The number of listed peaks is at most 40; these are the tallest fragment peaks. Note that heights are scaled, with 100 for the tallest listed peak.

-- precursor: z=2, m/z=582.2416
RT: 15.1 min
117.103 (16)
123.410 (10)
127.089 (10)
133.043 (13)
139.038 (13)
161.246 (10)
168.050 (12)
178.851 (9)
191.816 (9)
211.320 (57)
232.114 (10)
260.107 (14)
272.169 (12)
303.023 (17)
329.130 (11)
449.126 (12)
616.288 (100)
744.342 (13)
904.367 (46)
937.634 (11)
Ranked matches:
1. VC(cam)C(cam)QPSC(cam)PR | near certain
Modifications: carbamidomethylation on C2, carbamidomethylation on C3 and carbamidomethylation on C7; Calculated mass: 1162.4682 Da; Mass error: +0.4 ppm; Explained intensity: 54%; Backbone bonds with an ion: 4 of 8; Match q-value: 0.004; Precursor neutral mass: 1162.469 Da; Order not shown by the fragments: V1-C2, P5-C7, P8-R9
Ion assignments: [(272.169, "y2"), (616.288, "y5"), (744.342, "y6"), (904.367, "y7"), (260.107, "b2"), (232.114, "a2"), (449.126, "int. C(cam)C(cam)Q"), (133.043, "imm(C(cam))")]

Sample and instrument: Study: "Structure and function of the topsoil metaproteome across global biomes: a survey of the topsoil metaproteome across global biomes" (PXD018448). Soil proteins extracted by boiling in SDS buffer, run into SDS-PAGE as one gel slice per sample, in-gel reduction, alkylation and trypsin digestion, desalting; LC-MS/MS on a Q Exactive. The sample: organism: soil microbial community; material: topsoil (0-10 cm, composite); extract: SDS boiling extraction, in-gel tryptic digest. Digestion enzyme: trypsin. Spectra were acquired by HCD fragmentation; the instrument was Q Exactive.